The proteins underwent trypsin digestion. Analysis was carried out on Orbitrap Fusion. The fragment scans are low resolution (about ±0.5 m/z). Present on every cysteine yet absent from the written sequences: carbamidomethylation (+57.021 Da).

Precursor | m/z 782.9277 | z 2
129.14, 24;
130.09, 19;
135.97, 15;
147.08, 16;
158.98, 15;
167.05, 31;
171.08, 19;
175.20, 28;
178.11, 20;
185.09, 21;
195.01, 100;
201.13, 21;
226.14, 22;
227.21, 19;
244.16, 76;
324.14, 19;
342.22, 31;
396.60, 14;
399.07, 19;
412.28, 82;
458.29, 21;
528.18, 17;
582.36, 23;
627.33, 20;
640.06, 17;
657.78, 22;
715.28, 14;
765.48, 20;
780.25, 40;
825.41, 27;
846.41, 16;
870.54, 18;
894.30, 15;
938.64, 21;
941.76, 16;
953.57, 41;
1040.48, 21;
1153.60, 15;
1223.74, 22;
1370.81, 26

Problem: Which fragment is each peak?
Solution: 147.08: y1 | 244.16: y2 | 412.28: y4 | 582.36: y6 | 825.41: y9 | 938.64: y10 | 1223.74: y13 | 1370.81: y14 | 195.01: b2 | 342.22: b3 | 399.07: b4 | 528.18: b5 | 627.33: b6 | 1040.48: b11 | 1153.60: b12 | 129.14: y1-H2O | 226.14: y2-H2O | 178.11: b2-NH3 | 324.14: b3-H2O | 167.05: a2

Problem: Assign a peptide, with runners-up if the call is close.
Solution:
  GHFGEVLTAAGLPAPK, probability 0.99

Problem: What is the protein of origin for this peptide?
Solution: Carbamoyl phosphate synthase large chain (carB, A0QWS5), residues 690 to 705.

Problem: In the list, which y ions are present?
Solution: y1, y2, y4, y6, y9, y10, y13 and y14.

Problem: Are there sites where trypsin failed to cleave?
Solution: The peptide contains none.